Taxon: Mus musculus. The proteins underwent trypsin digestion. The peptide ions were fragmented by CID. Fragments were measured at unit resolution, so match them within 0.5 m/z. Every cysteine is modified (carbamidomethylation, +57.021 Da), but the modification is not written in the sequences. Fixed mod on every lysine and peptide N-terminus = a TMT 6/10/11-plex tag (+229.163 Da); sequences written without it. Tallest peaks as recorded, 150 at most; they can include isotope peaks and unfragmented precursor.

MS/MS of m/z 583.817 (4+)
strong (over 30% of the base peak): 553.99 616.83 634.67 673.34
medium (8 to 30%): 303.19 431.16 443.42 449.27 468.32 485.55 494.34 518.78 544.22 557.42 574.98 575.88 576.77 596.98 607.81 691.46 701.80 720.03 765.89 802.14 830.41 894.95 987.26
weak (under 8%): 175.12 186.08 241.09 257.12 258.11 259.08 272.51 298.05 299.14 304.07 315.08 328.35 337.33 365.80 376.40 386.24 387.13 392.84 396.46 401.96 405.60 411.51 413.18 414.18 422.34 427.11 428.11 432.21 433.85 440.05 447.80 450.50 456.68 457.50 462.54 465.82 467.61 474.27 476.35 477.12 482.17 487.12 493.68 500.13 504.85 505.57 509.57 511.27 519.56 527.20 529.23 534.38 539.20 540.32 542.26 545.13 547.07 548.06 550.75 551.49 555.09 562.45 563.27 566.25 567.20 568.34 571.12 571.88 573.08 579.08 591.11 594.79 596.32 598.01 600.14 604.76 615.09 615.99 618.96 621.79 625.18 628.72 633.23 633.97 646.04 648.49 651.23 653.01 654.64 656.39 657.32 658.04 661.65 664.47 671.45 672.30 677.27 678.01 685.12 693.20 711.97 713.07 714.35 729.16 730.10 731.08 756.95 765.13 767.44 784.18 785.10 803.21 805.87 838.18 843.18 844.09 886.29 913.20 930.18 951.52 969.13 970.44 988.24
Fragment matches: 303.19 -> y(2) +QR; 431.16 -> y(3) +Q; 544.22 -> y(4) +I; 802.14 -> y(6) +EE; 987.26 -> y(8) +GQ; 494.34 -> y(8)²⁺; 550.75 -> y(9)²⁺ +I; 616.83 -> b(7)²⁺; 701.80 -> b(9)²⁺ +IG; 765.89 -> b(10)²⁺ +Q; 830.41 -> b(11)²⁺ +E; 894.95 -> b(12)²⁺ +E; 951.52 -> b(13)²⁺ +I; 673.34 -> y(5) or b(8)²⁺; 432.21 -> y(3)+i; 545.13 -> y(4)+i; 803.21 -> y(6)+i; 988.24 -> y(8)+i
Sequences that fit:
- KLSDDNTIGQEEIQQR: 99%
Mods: only the fixed ones
Monoisotopic mass: 2331.2436 Da
Protein match: Spectrin alpha chain, non-erythrocytic 1 (Sptan1, P16546)
Protein's organism: Mus musculus
Observed mass: 2331.239 Da
Stretches of unproven order: K1-T7, Q15-R16